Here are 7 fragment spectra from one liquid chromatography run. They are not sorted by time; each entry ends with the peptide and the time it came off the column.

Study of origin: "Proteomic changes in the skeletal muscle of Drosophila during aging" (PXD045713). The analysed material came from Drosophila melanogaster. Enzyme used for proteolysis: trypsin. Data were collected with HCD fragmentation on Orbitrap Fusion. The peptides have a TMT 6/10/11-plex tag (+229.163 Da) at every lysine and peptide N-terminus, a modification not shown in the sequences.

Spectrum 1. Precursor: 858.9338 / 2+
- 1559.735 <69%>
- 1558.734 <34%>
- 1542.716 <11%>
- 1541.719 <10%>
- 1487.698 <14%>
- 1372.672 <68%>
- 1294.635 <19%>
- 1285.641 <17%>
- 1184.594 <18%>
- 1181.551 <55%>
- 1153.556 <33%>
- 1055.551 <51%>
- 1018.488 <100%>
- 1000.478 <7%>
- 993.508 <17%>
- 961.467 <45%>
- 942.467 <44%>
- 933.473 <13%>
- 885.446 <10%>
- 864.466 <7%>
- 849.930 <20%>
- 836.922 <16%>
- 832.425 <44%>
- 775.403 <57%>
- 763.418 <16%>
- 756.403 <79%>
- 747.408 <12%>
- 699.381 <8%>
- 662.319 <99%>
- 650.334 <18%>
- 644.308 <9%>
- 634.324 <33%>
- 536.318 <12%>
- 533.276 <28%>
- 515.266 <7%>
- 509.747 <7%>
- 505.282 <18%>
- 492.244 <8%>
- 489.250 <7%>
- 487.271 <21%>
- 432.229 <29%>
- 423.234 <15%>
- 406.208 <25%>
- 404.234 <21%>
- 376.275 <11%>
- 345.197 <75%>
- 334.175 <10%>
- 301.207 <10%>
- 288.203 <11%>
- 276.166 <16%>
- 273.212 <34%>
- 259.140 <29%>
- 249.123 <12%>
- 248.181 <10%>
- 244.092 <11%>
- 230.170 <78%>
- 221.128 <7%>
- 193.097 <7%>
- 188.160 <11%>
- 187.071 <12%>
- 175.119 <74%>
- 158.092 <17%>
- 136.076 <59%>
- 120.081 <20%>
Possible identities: {"DSTELGEGYLFTR": 0.99}
Explained peaks: 120.081 -> imm F, 136.076 -> imm Y, 158.092 -> y1-NH3, 175.119 -> y1, 187.071 -> internal GE, 221.128 -> internal FT-CO, 230.170 -> intact tag, 244.092 -> internal GEG, 249.123 -> internal FT, 259.140 -> y2-NH3, 276.166 -> y2, 334.175 -> internal GYL, 345.197 -> b1, 404.234 -> a2, 406.208 -> y3-NH3, 423.234 -> y3, 432.229 -> b2, 505.282 -> a3, 515.266 -> b3-H2O, 533.276 -> b3, 536.318 -> y4, 634.324 -> y11-H2O²⁺, 644.308 -> b4-H2O, 662.319 -> b4, 699.381 -> y5, 747.408 -> a5, 756.403 -> y6, 775.403 -> b5, 832.425 -> b6, 849.930 -> precursor-H2O²⁺, 885.446 -> y7, 933.473 -> a7, 942.467 -> y8, 961.467 -> b7, 1000.478 -> b8-H2O, 1018.488 -> b8, 1055.551 -> y9, 1153.556 -> a9, 1181.551 -> b9, 1184.594 -> y10, 1285.641 -> y11, 1294.635 -> b10, 1372.672 -> y12
RT: 72.3 min

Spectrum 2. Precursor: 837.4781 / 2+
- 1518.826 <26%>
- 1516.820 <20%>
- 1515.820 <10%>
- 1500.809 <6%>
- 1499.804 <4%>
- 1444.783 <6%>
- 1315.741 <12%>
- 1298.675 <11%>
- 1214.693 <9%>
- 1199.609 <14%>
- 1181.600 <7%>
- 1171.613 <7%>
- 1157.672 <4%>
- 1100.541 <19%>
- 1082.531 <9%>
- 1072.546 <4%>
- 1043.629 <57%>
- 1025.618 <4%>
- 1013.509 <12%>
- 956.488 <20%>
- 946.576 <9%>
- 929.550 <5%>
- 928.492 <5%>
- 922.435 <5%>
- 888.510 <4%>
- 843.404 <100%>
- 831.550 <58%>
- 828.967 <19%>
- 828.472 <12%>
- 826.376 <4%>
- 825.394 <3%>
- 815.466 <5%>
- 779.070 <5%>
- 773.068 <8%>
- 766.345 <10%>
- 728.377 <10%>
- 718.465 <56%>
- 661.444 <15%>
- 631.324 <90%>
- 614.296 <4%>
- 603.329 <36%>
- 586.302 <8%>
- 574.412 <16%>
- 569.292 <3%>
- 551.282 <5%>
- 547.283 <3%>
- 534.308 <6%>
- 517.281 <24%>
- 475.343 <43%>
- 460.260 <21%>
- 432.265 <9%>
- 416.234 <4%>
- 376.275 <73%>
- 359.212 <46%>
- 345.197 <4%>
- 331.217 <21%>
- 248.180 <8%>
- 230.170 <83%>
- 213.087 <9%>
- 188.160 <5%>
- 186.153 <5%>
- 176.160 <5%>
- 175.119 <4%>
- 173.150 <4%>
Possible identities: {"ETGNPDIGSVVK": 0.99}
Explained peaks: 213.087 -> internal PD, 230.170 -> intact tag, 331.217 -> a1, 359.212 -> b1, 376.275 -> y1, 432.265 -> a2, 460.260 -> b2, 475.343 -> y2, 517.281 -> b3, 569.292 -> internal PDIGSV, 574.412 -> y3, 603.329 -> a4, 614.296 -> b4-NH3, 631.324 -> b4, 661.444 -> y4, 718.465 -> y5, 728.377 -> b5, 825.394 -> b6-H2O, 826.376 -> b6-NH3, 828.472 -> precursor-H2O²⁺, 828.967 -> precursor-NH3²⁺, 831.550 -> y6, 843.404 -> b6, 928.492 -> a7, 929.550 -> y7-NH3, 946.576 -> y7, 956.488 -> b7, 1013.509 -> b8, 1025.618 -> y8-H2O, 1043.629 -> y8, 1072.546 -> a9, 1082.531 -> b9-H2O, 1100.541 -> b9, 1157.672 -> y9, 1171.613 -> a10, 1181.600 -> b10-H2O, 1199.609 -> b10, 1214.693 -> y10, 1298.675 -> b11, 1315.741 -> y11
RT: 52.5 min

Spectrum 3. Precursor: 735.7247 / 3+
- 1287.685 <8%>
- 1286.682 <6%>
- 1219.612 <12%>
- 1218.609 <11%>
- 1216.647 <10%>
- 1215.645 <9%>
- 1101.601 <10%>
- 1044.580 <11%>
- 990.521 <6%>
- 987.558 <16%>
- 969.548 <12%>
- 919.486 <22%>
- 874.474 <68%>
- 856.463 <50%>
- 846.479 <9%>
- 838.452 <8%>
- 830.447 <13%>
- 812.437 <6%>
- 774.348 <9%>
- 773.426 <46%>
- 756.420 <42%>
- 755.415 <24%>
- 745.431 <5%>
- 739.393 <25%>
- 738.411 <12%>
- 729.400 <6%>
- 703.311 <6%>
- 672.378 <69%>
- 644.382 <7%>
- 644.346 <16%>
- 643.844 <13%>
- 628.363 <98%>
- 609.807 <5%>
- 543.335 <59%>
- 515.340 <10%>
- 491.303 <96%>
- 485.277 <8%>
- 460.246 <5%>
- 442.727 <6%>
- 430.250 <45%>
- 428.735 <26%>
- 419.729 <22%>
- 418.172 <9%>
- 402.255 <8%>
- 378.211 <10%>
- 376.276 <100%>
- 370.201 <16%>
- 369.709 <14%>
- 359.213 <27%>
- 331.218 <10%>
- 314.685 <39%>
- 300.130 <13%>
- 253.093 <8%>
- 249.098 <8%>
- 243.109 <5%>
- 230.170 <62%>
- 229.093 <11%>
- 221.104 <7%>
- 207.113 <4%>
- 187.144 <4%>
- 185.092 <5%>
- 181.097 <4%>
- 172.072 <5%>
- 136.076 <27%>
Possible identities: {"EAIETTIGGNAYQHDK": 0.99}
Explained peaks: 136.076 -> imm Y, 172.072 -> internal GN, 229.093 -> internal GGN, 230.170 -> intact tag, 243.109 -> internal GNA, 253.093 -> internal HD, 300.130 -> internal GGNA, 314.685 -> y3²⁺, 331.218 -> a1, 359.213 -> b1, 369.709 -> y4-H2O²⁺, 370.201 -> y4-NH3²⁺, 376.276 -> y1, 402.255 -> a2, 430.250 -> b2, 460.246 -> y5²⁺, 491.303 -> y2, 515.340 -> a3, 543.335 -> b3, 609.807 -> y9²⁺, 628.363 -> y3, 644.382 -> a4, 672.378 -> b4, 738.411 -> y4-H2O, 739.393 -> y4-NH3, 745.431 -> a5, 755.415 -> b5-H2O, 756.420 -> y4, 773.426 -> b5, 846.479 -> a6, 856.463 -> b6-H2O, 874.474 -> b6, 919.486 -> y5, 969.548 -> b7-H2O, 987.558 -> b7, 990.521 -> y6, 1044.580 -> b8, 1101.601 -> b9, 1215.645 -> b10, 1216.647 -> b10 13C, 1218.609 -> y9, 1219.612 -> y9 13C, 1286.682 -> b11, 1287.685 -> b11 13C
RT: 45.1 min

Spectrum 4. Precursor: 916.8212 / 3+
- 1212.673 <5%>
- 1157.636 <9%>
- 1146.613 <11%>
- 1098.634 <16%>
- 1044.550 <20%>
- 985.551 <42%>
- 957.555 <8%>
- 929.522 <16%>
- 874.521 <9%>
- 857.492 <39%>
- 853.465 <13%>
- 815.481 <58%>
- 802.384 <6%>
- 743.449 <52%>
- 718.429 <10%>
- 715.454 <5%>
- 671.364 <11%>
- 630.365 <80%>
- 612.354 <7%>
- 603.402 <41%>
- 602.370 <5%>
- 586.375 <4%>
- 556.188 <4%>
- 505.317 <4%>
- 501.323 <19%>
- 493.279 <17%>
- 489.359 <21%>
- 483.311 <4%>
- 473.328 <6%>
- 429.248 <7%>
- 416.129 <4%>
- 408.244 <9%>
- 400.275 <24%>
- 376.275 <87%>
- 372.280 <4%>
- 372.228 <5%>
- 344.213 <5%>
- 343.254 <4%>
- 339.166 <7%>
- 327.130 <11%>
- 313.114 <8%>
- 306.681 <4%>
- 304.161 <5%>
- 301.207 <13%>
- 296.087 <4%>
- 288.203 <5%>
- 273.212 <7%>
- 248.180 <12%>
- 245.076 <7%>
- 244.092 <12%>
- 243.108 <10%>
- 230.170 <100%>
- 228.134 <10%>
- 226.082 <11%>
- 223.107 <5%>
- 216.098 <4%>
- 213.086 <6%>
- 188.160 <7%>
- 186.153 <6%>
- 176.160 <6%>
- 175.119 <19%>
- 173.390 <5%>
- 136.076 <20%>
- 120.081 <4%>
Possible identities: {"AVTELNQLNESYIDNPDNIK": 0.99}
Explained peaks: 136.076 -> imm Y, 213.086 -> internal PD, 216.098 -> internal NE-CO, 226.082 -> internal NE-H2O, 228.134 -> internal LN, 230.170 -> intact tag, 243.108 -> internal NQ, 244.092 -> internal NE, 273.212 -> a1, 301.207 -> b1, 327.130 -> internal DNP, 372.280 -> a2, 376.275 -> y1, 400.275 -> b2, 408.244 -> y5²⁺, 473.328 -> a3, 483.311 -> b3-H2O, 489.359 -> y2, 501.323 -> b3, 586.375 -> y3-NH3, 602.370 -> a4, 603.402 -> y3, 612.354 -> b4-H2O, 630.365 -> b4, 715.454 -> a5, 718.429 -> y4, 743.449 -> b5, 815.481 -> y5, 857.492 -> b6, 929.522 -> y6, 957.555 -> a7, 985.551 -> b7, 1044.550 -> y7, 1098.634 -> b8, 1157.636 -> y8, 1212.673 -> b9
RT: 90.5 min

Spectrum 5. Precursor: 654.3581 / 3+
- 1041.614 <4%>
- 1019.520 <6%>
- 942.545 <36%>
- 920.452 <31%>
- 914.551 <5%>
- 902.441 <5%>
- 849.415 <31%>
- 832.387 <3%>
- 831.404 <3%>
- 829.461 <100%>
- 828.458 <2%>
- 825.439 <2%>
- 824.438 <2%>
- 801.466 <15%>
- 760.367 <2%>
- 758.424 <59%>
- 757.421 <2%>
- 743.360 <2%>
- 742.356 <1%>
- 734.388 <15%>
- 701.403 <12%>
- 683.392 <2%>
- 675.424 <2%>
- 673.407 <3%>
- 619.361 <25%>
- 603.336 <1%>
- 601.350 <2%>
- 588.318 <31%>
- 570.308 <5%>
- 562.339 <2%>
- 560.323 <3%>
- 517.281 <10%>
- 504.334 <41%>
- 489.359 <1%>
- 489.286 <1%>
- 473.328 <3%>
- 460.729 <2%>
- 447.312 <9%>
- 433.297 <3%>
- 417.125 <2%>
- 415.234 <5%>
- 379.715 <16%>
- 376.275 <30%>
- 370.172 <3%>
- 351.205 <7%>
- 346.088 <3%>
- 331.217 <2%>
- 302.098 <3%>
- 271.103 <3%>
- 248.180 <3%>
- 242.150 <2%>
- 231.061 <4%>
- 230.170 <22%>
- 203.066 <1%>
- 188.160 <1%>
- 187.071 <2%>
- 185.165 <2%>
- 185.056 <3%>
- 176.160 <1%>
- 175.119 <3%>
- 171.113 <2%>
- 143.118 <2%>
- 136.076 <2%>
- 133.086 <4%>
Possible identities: {"TGEALGALVADDDGAK": 0.99}
Explained peaks: 143.118 -> internal LG-CO, 171.113 -> internal LG, 187.071 -> internal GE, 203.066 -> internal DD-CO, 230.170 -> intact tag, 231.061 -> internal DD, 242.150 -> internal ALG, 302.098 -> internal ADD, 331.217 -> b1, 346.088 -> internal DDD, 376.275 -> y1, 417.125 -> internal ADDD, 447.312 -> y2, 460.729 -> y7²⁺, 489.286 -> a3, 504.334 -> y3, 517.281 -> b3, 560.323 -> a4, 570.308 -> b4-H2O, 588.318 -> b4, 601.350 -> y4-H2O, 619.361 -> y4, 673.407 -> a5, 683.392 -> b5-H2O, 701.403 -> b5, 734.388 -> y5, 758.424 -> b6, 801.466 -> a7, 829.461 -> b7, 831.404 -> y6-H2O, 832.387 -> y6-NH3, 849.415 -> y6, 902.441 -> y7-H2O, 914.551 -> a8, 920.452 -> y7, 942.545 -> b8, 1019.520 -> y8, 1041.614 -> b9
RT: 70.6 min

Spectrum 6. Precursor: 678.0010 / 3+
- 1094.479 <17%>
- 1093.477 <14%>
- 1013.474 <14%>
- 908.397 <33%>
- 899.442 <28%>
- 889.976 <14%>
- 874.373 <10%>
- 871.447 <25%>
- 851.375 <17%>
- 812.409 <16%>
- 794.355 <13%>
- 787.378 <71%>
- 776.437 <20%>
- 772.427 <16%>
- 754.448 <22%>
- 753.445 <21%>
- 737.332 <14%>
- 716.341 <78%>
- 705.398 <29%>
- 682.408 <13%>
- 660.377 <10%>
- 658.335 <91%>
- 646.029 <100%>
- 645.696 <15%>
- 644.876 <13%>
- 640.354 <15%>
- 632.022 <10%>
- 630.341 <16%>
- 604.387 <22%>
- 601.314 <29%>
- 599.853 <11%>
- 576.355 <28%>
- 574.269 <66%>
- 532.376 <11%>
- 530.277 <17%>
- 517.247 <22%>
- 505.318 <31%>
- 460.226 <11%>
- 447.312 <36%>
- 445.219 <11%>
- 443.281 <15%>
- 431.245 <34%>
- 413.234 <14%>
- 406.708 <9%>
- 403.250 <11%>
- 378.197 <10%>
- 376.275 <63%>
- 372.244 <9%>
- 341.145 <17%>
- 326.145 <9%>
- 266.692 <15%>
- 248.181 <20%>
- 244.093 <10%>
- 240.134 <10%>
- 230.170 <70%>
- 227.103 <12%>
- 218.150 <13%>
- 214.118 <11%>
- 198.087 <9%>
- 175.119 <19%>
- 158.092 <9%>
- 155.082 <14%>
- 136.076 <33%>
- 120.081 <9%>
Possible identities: {"ENGADAPENEAEEAK": 0.99}
Explained peaks: 230.170 -> intact tag, 244.093 -> internal GAD, 341.145 -> internal PEN, 376.275 -> y1, 447.312 -> y2, 530.277 -> b3, 576.355 -> y3, 601.314 -> b4, 705.398 -> y4, 716.341 -> b5, 776.437 -> y5, 787.378 -> b6, 1013.474 -> b8
RT: 30.9 min

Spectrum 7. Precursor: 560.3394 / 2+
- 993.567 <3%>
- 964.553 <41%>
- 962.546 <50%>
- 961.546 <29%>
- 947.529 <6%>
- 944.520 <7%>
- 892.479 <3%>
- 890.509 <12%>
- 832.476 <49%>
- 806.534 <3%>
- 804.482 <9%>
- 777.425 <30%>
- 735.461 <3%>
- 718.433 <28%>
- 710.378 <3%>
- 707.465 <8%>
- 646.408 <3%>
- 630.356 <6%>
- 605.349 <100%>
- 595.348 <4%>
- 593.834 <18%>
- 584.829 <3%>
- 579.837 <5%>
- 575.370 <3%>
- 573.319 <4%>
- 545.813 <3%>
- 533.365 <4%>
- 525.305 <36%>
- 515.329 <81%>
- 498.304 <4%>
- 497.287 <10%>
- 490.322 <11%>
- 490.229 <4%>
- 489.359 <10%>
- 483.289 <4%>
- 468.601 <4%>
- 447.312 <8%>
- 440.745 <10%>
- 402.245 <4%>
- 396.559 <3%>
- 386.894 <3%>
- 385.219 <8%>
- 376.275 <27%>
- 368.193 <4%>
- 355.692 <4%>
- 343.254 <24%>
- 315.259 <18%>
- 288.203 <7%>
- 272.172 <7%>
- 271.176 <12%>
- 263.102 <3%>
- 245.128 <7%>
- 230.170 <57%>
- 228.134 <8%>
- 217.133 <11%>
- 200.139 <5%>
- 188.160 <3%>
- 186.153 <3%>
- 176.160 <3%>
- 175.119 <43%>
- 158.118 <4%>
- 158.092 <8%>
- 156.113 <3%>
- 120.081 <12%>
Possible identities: {"IFDLNIR": 0.99}
Explained peaks: 120.081 -> imm F, 158.092 -> y1-NH3, 175.119 -> y1, 200.139 -> internal LN-CO, 228.134 -> internal LN, 230.170 -> intact tag, 263.102 -> internal FD, 271.176 -> y2-NH3, 288.203 -> y2, 315.259 -> a1, 343.254 -> b1, 385.219 -> y3-NH3, 402.245 -> y3, 490.229 -> internal FDLN, 490.322 -> b2, 498.304 -> y4-NH3, 515.329 -> y4, 605.349 -> b3, 630.356 -> y5, 718.433 -> b4, 777.425 -> y6, 804.482 -> a5, 832.476 -> b5
RT: 93.8 min